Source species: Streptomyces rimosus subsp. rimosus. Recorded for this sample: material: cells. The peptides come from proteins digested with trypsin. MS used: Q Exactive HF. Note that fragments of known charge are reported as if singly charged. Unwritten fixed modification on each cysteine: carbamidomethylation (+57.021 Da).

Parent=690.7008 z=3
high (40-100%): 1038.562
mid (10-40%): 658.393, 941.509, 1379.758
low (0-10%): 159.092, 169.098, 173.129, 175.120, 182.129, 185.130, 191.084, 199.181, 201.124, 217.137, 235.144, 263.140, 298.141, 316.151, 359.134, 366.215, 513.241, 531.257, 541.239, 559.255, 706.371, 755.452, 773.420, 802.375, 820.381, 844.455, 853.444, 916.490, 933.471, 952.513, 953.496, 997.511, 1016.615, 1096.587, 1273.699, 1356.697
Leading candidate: VYLGDGSQIVPPADGLIAER
How sure: 90%
Mass error: +0.6 ppm | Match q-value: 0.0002 | Organism: Streptomyces rimosus | Precursor neutral mass: 2069.081 Da
Fragment matches:
y1	175.120
y6	658.393
y7	773.420
y8	844.455
y9	941.509
y10	1038.562
b2	263.140
b8	820.381
b9	933.471
b8-H2O	802.375
a2	235.144
internal-PA	169.098
internal-IA	185.130